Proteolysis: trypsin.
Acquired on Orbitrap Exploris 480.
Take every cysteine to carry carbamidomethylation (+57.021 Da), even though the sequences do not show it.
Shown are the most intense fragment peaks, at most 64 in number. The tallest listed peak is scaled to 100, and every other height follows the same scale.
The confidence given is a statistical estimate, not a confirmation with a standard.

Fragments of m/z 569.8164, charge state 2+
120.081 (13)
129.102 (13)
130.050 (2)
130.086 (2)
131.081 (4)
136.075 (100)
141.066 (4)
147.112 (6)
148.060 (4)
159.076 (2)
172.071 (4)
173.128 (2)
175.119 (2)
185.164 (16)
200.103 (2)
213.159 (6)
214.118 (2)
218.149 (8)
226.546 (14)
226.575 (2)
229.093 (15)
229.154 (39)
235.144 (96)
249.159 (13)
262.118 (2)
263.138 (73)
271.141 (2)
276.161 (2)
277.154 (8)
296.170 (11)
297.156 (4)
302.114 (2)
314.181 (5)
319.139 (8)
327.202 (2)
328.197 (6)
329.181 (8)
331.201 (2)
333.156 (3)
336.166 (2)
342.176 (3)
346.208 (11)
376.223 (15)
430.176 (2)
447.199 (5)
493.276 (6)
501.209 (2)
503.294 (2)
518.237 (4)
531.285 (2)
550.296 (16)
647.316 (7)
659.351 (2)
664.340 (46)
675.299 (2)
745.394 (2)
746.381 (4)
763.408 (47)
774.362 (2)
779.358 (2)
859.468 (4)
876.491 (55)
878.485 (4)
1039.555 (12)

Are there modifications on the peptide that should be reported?
No reportable modification.

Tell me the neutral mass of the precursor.
The neutral mass is 1137.618 Da, from (m/z − 1.00728) × 2.

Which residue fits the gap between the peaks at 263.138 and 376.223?
Between the peaks lies a gap of 113.085, matching leucine or isoleucine (L/I), for which the residue mass is 113.084.

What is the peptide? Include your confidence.
VYLVNGFQAK
Assignment confidence: 99%
Other contenders: none

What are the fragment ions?
120.081 immonium F; 129.102 y1-H2O; 130.086 y1-NH3; 136.075 immonium Y; 147.112 y1; 172.071 NG internal; 185.164 LV-CO internal; 200.103 QA internal; 213.159 LV internal; 214.118 VN internal; 218.149 y2; 235.144 a2; 249.159 YL-CO internal; 263.138 b2; 271.141 VNG internal; 277.154 YL internal; 319.139 NGF internal; 327.202 LVN internal; 328.197 y3-H2O; 329.181 y3-NH3; 333.156 GFQ internal; 346.208 y3; 376.223 b3; 447.199 NGFQ internal; 493.276 y4; 550.296 y5; 647.316 y6-NH3; 664.340 y6; 746.381 y7-NH3; 763.408 y7; 859.468 y8-NH3; 876.491 y8; 1039.555 y9

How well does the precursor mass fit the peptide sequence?
The calculated m/z is 569.8164, so the error is 0.0 ppm.

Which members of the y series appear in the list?
y1, y2, y3, y4, y5, y6, y7, y8 and y9.